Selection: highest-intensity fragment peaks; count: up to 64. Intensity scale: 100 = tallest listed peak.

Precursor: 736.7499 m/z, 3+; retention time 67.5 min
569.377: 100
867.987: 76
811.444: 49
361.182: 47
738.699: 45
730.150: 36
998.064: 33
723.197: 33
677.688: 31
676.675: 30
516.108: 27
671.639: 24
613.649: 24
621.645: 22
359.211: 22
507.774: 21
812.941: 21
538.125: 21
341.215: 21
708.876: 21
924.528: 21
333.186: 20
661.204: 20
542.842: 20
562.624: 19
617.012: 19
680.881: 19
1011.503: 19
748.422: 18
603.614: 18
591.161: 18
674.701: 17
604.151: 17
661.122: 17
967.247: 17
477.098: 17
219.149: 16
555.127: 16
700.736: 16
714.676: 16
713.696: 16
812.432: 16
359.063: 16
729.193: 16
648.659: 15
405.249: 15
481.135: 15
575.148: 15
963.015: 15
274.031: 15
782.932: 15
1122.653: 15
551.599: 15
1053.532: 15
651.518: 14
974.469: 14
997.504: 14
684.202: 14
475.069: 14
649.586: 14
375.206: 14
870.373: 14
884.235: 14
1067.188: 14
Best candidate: NVFIIGATNRPDIIDPAILR
Estimated probability: 90%
Chemical formula: C100H166N28O28; Precursor mass error: -6.7 ppm; Observed mass: 2207.228 Da
Identified fragments: 333.186 is a3, 361.182 is b3, 569.377 is y5, 782.932 is y14++, 811.444 is y15++, 867.987 is y16++, 924.528 is y17++, 998.064 is y18++, 1122.653 is y10

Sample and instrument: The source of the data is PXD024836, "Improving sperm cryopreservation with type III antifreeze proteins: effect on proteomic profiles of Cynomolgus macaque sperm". Digestion: trypsin. Measured on timsTOF Pro.